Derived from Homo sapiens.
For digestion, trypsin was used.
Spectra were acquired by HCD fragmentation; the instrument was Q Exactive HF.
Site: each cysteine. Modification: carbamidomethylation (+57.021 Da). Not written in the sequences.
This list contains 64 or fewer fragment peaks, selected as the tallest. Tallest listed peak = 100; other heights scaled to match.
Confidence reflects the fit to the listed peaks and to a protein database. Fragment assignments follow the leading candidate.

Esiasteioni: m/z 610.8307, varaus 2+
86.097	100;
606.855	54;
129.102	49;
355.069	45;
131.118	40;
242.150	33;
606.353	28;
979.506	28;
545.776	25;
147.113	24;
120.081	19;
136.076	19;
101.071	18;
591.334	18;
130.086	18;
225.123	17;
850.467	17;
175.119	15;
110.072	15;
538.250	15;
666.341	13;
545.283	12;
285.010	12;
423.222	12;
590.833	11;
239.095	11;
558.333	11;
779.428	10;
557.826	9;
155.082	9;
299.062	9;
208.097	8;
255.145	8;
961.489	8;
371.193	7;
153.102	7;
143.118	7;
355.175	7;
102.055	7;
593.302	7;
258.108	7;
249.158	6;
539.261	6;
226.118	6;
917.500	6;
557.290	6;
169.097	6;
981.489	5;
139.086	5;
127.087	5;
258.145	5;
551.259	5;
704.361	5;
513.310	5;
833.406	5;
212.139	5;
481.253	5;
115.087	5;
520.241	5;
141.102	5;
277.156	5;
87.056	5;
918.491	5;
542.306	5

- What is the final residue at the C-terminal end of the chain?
  It is lysine (K).

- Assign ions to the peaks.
  * 147.113 = y1
* 423.222 = y3
* 538.250 = y4
* 666.341 = y5
* 779.428 = y6
* 850.467 = y7
* 979.506 = y8
* 242.150 = b2
* 371.193 = b3
* 129.102 = y1-H2O
* 130.086 = y1-NH3
* 258.145 = y2-H2O
* 520.241 = y4-H2O
* 961.489 = y8-H2O
* 481.253 = y8-H2O++
* 545.283 = y9-H2O++
* 545.776 = y9-NH3++
* 225.123 = b2-NH3
* 258.108 = internal QE
* 86.097 = L/I immonium
* 101.071 = Q immonium
* 102.055 = E immonium
* 120.081 = F immonium

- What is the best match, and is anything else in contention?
  - LQEALKDFEK, probability 99%

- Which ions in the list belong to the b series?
  b2 and b3.

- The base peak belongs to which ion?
  mz=86.097; ion=L/I immonium; description=the immonium ion of leucine or isoleucine

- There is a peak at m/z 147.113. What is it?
  The annotation at m/z 147.113 is y1, which stands for the last residue (K), charge 1+.